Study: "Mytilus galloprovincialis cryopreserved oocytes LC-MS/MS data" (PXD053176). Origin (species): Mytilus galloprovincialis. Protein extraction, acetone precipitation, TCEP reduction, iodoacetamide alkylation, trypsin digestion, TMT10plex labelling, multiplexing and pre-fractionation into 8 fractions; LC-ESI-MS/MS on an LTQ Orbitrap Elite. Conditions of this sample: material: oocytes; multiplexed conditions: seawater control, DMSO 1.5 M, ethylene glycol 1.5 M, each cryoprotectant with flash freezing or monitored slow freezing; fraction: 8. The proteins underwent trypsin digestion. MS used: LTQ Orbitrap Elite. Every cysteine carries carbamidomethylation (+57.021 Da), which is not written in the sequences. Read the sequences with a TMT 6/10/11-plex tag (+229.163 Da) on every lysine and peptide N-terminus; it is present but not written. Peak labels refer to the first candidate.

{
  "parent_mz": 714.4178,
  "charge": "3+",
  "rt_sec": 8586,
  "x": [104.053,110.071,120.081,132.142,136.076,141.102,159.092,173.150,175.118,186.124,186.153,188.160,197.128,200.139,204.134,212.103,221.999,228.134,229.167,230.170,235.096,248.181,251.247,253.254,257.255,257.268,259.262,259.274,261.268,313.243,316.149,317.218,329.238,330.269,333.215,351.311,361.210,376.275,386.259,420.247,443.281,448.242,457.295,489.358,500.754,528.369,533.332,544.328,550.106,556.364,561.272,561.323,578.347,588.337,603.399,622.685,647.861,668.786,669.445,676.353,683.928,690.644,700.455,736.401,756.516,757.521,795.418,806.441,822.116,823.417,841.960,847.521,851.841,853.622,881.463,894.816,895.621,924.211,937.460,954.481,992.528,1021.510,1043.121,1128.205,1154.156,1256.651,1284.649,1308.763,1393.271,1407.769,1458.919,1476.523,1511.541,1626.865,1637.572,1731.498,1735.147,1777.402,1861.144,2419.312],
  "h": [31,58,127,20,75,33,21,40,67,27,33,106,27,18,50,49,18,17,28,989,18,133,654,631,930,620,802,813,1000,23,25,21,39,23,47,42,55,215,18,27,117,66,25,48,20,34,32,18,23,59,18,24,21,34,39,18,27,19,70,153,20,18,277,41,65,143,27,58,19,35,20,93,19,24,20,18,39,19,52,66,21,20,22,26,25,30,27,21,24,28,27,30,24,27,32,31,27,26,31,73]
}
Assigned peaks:
ion	m/z
whole tag	230.170
y4	700.455
y1	376.275
b4	676.353
imm. F	120.081
y5	847.521
b2	448.242
b1	361.210
b6	937.460
y2	489.358
a1	333.215
y3	603.399
b5	823.417
a3	533.332
imm. M	104.053
b7^2+	647.861
a2	420.247
b3	561.323
Best candidate: MSLDFNKFPNIK (fairly high)
Modified residues: only the fixed ones | Calculated mass: 2140.2323 Da | Matched intensity: 22% | Source protein: Glutathione S-transferase (MGAL_10B042875, A0A8B6BDZ8) | Position in protein: 194-205 | Neutral mass: 2140.232 Da | Residues whose order the peaks leave open: none